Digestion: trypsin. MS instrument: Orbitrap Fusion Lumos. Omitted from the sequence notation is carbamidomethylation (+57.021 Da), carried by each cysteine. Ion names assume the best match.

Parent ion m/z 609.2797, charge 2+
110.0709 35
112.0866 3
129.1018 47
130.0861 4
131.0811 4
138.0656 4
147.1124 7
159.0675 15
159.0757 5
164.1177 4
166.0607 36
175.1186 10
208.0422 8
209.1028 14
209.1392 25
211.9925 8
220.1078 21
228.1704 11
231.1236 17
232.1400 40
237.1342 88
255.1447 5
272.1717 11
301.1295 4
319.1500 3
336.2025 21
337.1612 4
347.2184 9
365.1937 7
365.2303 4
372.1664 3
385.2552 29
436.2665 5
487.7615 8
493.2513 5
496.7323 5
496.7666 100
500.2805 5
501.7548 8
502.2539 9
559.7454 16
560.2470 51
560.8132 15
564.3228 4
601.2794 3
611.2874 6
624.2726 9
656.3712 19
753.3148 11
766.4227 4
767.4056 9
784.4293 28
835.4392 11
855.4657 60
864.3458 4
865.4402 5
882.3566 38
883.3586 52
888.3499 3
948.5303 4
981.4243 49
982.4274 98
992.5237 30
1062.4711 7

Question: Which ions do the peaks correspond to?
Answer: imm H = 110.0709; imm R-NH3 = 112.0866; y1 = 175.1186; a2 = 209.1392; y2 = 232.1400; b2 = 237.1342; b3 = 336.2025; y9 2+ = 559.7454; y5 = 624.2726; y6 = 753.3148; y7-H2O = 864.3458; y7 = 882.3566; y8 = 981.4243

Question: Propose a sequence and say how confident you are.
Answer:
#1 VHVEENYDGR: near certain

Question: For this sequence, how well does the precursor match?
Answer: Taking 609.2809 as the calculated m/z, the error equals -2.0 ppm.

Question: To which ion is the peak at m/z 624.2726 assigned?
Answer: The peak at m/z 624.2726 is the ion y5, which here means the last 5 residues (NYDGR), charge 1+.